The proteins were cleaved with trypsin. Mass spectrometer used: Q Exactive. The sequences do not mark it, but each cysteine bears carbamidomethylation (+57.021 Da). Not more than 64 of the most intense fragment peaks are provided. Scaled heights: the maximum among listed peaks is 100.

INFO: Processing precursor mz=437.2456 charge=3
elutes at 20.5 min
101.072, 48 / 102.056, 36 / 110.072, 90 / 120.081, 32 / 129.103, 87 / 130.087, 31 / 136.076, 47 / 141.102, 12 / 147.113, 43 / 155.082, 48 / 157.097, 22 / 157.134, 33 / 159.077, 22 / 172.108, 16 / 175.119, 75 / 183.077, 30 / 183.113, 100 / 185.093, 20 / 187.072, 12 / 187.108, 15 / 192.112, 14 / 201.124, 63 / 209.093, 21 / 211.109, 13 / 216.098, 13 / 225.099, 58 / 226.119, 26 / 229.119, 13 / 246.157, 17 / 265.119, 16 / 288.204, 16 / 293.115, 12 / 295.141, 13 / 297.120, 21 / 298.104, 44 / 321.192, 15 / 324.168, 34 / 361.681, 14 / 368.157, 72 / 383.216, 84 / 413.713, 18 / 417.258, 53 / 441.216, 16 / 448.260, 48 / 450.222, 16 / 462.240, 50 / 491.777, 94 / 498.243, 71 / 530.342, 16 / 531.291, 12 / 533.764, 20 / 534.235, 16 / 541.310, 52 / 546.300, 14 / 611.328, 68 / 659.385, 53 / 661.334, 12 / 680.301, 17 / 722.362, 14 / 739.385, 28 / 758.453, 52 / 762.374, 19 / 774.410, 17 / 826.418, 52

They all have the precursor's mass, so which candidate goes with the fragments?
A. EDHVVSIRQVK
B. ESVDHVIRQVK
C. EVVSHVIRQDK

Option C. b and y ions matched in the spectrum: 2 for A, 2 for B and 8 for C.

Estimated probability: 99%
Peak annotations:
491.777 → y8++
110.072 → imm. H
129.103 → y1-H2O
201.124 → a2
659.385 → y5
758.453 → y6
541.310 → y9++
101.072 → imm. Q
448.260 → y7++
147.113 → y1
102.056 → a1
324.168 → VSH internal
130.087 → y1-NH3
321.192 → y5-H2O++
546.300 → y4
211.109 → b2-H2O
229.119 → b2